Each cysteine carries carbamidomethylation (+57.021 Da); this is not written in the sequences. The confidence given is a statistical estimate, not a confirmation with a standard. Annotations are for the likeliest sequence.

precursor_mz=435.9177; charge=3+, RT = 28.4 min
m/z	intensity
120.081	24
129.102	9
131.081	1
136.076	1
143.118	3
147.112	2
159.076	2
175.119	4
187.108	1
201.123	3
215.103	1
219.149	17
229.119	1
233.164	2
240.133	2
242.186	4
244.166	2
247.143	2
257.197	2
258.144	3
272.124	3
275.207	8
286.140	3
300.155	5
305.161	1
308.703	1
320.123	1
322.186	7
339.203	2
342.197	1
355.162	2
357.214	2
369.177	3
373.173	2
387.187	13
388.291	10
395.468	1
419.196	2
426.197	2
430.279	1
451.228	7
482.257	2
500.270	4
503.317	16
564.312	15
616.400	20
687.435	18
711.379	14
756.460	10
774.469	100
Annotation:
- y1+ +K, 147.112
- y2+ +K, 275.207
- y3+ +L, 388.291
- y4+ +D, 503.317
- y5+ +L, 616.400
- y5++, 308.703
- y6+ +A, 687.435
- y7+ +S, 774.469
- b2+ +FV, 247.143
- y1-H2O+, 129.102
- y2-H2O+, 257.197
- y7-H2O+, 756.460
- a2+, 219.149
- internal-SA-CO, 131.081
- internal-SA, 159.076
- internal-VD-CO, 187.108
- internal-IS, 201.123
- internal-VD, 215.103
- internal-LD, 229.119
- internal-GIS-H2O, 240.133
- internal-LK, 242.186
- internal-GIS, 258.144
- internal-VDG, 272.124
- internal-DGI, 286.140
- internal-ALD, 300.155
- internal-DLK, 357.214
- internal-DGIS, 373.173
- internal-SALD, 387.187
- imm. F, 120.081
Suggested sequence: FVDGISALDLKK (prob. 0.99)
Modifications: none | Calculated monoisotopic mass: 1304.7340 Da | Mass error: -2.1 ppm | From protein: Nucleolar protein 56 (PPAR00522_LOCUS3301, A0A7S0YB79) | Position in protein: 135-146 | Observed mass: 1304.731 Da | Order not shown by the fragments: F1-V2, D3-I5

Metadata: Origin (species): Polytomella sp. SAG 198.80. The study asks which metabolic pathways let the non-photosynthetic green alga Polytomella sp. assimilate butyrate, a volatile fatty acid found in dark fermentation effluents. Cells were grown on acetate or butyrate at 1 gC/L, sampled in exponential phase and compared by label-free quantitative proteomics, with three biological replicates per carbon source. The sample: strain: SAG 198.80; material: cells; medium: HBP medium with butyrate (1 gC/L); time: exponential growth phase. Protein digestion was performed with trypsin. The mass spectrometer was Q Exactive HF.